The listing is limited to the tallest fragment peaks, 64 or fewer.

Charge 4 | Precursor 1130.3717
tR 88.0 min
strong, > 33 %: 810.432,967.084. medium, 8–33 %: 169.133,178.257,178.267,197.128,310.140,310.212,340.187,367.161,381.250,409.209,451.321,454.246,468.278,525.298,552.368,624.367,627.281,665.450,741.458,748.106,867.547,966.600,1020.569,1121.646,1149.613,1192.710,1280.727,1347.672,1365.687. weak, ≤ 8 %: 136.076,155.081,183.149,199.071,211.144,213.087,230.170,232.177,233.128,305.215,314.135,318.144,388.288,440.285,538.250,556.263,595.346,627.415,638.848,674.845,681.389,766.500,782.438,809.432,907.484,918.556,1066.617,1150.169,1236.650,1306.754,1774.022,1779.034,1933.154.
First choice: [+304.2071]-YGVGEPLESEPVLAVDPYGPPDPPK[+304.2071]NPEVTTITK[+304.2071] (99%)
PTMs: a TMTpro tag on the N-terminus, a TMTpro tag on K25 and a TMTpro tag on K34 | Chemical formula: C188[13C]21H328N40[15N]6O63 | Theoretical neutral mass: 4517.4403 Da | Precursor error: +3.8 ppm | Matched intensity: 82% | Bonds covered: 21 of 33 | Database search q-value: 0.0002 | Organism: Mus musculus | Residues the ladder does not order: P11-Y18, P20-D22, P24-K25, P27-V29
Annotation: 451.321 = y1; 552.368 = y2; 665.450 = y3; 766.500 = y4; 867.547 = y5; 1192.710 = y8; 1306.754 = y9; 918.556 = y11²⁺; 1933.154 = y12; 967.084 = y12²⁺; 1121.646 = y15²⁺; 748.106 = y15³⁺; 1150.169 = y16²⁺; 468.278 = b1; 525.298 = b2; 624.367 = b3; 681.389 = b4; 810.432 = b5; 907.484 = b6; 1020.569 = b7; 1149.613 = b8; 1236.650 = b9; 1365.687 = b10; 1347.672 = b10-H2O; 440.285 = a1; 782.438 = a5; 155.081 = internal GP; 169.133 = internal PV-CO; 183.149 = internal PL-CO; 197.128 = internal PV; 211.144 = internal PL; 213.087 = internal DP; 310.140 = internal PPD; 310.212 = internal PVL; 314.135 = internal SEP; 318.144 = internal PYG; 340.187 = internal EPL; 367.161 = internal GPPD; 381.250 = internal PVLA; 556.263 = internal PLESE; 595.346 = internal PVLAVD; 627.281 = internal PYGPPD; 627.415 = internal PPK[+304.2071]; 741.458 = internal PPK[+304.2071]N; 136.076 = immonium Y; 305.215 = intact tag

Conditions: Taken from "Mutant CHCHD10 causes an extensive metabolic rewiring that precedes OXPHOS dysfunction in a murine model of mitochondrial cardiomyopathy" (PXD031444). Species sampled: Mus musculus. Enzyme used for proteolysis: trypsin. Note that the data were acquired on Orbitrap Fusion Lumos with HCD fragmentation.